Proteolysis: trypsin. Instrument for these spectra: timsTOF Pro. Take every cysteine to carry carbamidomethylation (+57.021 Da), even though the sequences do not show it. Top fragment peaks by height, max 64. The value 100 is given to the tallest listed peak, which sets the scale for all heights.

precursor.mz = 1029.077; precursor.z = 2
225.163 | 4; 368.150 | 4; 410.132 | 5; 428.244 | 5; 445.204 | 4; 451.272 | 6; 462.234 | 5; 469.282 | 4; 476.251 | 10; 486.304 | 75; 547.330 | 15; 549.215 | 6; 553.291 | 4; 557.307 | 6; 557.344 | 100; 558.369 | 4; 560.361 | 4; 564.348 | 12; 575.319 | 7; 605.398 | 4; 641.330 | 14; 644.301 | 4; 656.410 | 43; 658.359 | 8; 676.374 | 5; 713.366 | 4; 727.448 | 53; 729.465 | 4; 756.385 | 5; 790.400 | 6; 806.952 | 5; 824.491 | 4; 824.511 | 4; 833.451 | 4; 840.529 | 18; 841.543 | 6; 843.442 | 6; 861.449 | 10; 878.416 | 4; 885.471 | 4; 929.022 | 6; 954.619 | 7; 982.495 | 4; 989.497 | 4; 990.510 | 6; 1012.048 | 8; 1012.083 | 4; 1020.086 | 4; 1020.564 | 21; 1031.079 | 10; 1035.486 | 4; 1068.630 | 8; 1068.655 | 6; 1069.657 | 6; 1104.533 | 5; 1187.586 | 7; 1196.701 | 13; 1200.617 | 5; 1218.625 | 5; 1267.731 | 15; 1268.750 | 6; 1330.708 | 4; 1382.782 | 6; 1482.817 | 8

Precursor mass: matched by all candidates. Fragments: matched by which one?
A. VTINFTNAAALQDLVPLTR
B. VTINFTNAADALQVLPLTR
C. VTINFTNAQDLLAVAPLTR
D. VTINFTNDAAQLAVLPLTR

C, namely VTINFTNAQDLLAVAPLTR.

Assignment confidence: 0.99
Assigned peaks:
  557.344 y5
  486.304 y4
  727.448 y7
  656.410 y6
  1020.564 parent-NH3²⁺
  840.529 y8
  1267.731 y12
  1196.701 y11
  861.449 b8
  476.251 internal TINF
  1068.630 y10
  1482.817 y14
  658.359 b6-H2O
  575.319 b5
  557.307 b5-H2O
  790.400 b7
  929.022 y17²⁺
  843.442 b8-H2O
  1104.533 b10
  428.244 b4
  676.374 b6
  806.952 y15-NH3²⁺
  1020.086 parent-H2O²⁺
  1330.708 b12
  833.451 a8
  469.282 y4-NH3
  989.497 b9